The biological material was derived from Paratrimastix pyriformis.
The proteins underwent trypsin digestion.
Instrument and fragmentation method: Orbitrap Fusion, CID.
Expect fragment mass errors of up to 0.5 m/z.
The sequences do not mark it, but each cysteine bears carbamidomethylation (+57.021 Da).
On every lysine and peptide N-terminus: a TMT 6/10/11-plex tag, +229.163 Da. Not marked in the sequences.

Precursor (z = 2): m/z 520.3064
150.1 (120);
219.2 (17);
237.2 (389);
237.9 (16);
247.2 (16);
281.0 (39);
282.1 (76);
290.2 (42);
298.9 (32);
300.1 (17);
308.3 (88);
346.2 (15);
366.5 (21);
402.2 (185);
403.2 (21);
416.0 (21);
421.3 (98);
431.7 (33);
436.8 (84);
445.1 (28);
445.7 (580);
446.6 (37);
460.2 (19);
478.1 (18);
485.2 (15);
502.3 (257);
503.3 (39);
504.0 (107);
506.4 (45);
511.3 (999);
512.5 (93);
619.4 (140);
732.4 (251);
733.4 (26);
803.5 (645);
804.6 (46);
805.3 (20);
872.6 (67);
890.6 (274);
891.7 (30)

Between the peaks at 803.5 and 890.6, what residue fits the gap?
With a residue mass of 87.0, serine (S) matches the gap of 87.1.

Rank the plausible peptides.
YLILASM, 99%

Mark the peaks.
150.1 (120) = y1;
219.2 (17) = unassigned;
237.2 (389) = y2;
237.9 (16) = unassigned;
247.2 (16) = unassigned;
281.0 (39) = unassigned;
282.1 (76) = unassigned;
290.2 (42) = y3-H2O;
298.9 (32) = unassigned;
300.1 (17) = unassigned;
308.3 (88) = y3;
346.2 (15) = unassigned;
366.5 (21) = unassigned;
402.2 (185) = unassigned;
403.2 (21) = unassigned;
416.0 (21) = unassigned;
421.3 (98) = y4;
431.7 (33) = unassigned;
436.8 (84) = unassigned;
445.1 (28) = unassigned;
445.7 (580) = unassigned;
446.6 (37) = unassigned;
460.2 (19) = unassigned;
478.1 (18) = unassigned;
485.2 (15) = unassigned;
502.3 (257) = unassigned;
503.3 (39) = unassigned;
504.0 (107) = unassigned;
506.4 (45) = b2;
511.3 (999) = parent-H2O++;
512.5 (93) = unassigned;
619.4 (140) = b3;
732.4 (251) = b4;
733.4 (26) = b4 isotope;
803.5 (645) = b5;
804.6 (46) = b5 isotope;
805.3 (20) = unassigned;
872.6 (67) = b6-H2O;
890.6 (274) = b6;
891.7 (30) = b6 isotope

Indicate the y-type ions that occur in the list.
y1, y2, y3 and y4.

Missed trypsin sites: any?
It has none.

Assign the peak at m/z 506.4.
The identity of the m/z 506.4 peak is b2: the first 2 residues (YL), charge 1+.

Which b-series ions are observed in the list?
b2, b3, b4, b5 and b6.